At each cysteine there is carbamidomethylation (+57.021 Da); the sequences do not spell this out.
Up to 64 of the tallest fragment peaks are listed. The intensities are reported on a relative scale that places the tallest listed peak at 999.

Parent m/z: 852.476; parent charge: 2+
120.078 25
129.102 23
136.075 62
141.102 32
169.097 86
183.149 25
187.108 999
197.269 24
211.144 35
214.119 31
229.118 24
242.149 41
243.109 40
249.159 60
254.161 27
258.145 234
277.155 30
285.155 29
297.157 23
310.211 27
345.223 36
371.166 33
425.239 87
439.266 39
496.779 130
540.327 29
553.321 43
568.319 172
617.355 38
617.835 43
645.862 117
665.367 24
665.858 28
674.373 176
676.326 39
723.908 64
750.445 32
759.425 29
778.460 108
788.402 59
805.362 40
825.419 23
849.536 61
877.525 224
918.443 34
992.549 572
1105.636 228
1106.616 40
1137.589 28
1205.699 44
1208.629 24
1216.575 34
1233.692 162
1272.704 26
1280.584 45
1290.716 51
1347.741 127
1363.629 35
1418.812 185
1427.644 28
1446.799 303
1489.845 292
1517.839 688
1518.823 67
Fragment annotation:
187.108  y2+ +PA
258.145  y3+ +A
254.161  b2+ +RP
568.319  b6+
665.367  b7+ +P
778.460  b8+ +L
877.525  b9+ +V
439.266  b9++
992.549  b10+ +D
496.779  b10++
1105.636  b11+ +I
553.321  b11++
1233.692  b12+ +Q
617.355  b12++
1290.716  b13+ +G
645.862  b13++
1347.741  b14+ +G
674.373  b14++
1446.799  b15+ +V
723.908  b15++
1517.839  b16+ +A
759.425  b16++
169.097  y2-H2O+
1272.704  b13-H2O+
665.858  b14-NH3++
540.327  a6+
1205.699  a12+
1418.812  a15+
1489.845  a16+
183.149  internal PL-CO
211.144  internal PL
214.119  internal GGV
229.118  internal DI
242.149  internal IQ
243.109  internal QGG
285.155  internal GGVA
310.211  internal PLV
425.239  internal PLVD
Peptide candidates:
#1 RPSVGAPLVDIQGGVAPA	0.99
Elemental formula: C75H126N22O23 | Calculated mass: 1702.9366 Da | Matched intensity: 85% | Cleavage: one end was not made by the enzyme | Order taken from the database: R1-P2, S3-A6, P17-A18

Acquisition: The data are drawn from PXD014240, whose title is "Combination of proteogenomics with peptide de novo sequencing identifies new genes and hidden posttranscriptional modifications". The sample was prepared from Sordaria macrospora. Recorded for this sample: strain: R19027 (wild type); genotype: wild type; genome: PRJNA391581; material: mycelium; time: 7 days; medium: BMM liquid medium; method: trypsin digestion, pH 8. Enzyme used for proteolysis: trypsin.